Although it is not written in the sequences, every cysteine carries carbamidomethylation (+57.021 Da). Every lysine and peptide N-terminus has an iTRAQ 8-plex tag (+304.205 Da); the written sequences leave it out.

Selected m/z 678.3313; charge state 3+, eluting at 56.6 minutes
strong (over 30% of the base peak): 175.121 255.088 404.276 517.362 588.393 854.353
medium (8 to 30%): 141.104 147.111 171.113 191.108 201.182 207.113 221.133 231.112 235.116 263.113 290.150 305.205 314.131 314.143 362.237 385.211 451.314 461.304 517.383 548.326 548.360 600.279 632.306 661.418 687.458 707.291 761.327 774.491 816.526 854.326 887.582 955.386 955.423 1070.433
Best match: IVAVEFDTFSNSDIGD
Certainty: near certain, 98%
Also possible: none close
PTMs: only the fixed ones
Molecular formula: C83[13C]7H137N20[15N]O32
Precursor error: -11.0 ppm
Share of listed intensity explained: 31%
Bonds covered: 8 of 15
Stretches of unproven order: I1-V2, S10-D16
Ion assignments:
- y7, 707.291
- y8 +F, 854.353
- y9 +T, 955.386
- y10 +D, 1070.433
- b2 +IV, 517.362
- b3 +A, 588.393
- b4 +V, 687.458
- b5 +E, 816.526

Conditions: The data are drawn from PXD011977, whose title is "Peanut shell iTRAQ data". Source species: Arachis hypogaea. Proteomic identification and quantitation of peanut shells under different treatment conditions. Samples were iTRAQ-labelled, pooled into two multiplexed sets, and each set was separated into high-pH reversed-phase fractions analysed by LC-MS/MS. The sample: run type: fraction series; material: shell; extract: high-pH reversed-phase peptide fraction; itraq channels: mixed treatment conditions. Proteolytic enzyme: trypsin. Instrument of acquisition: TripleTOF 5600.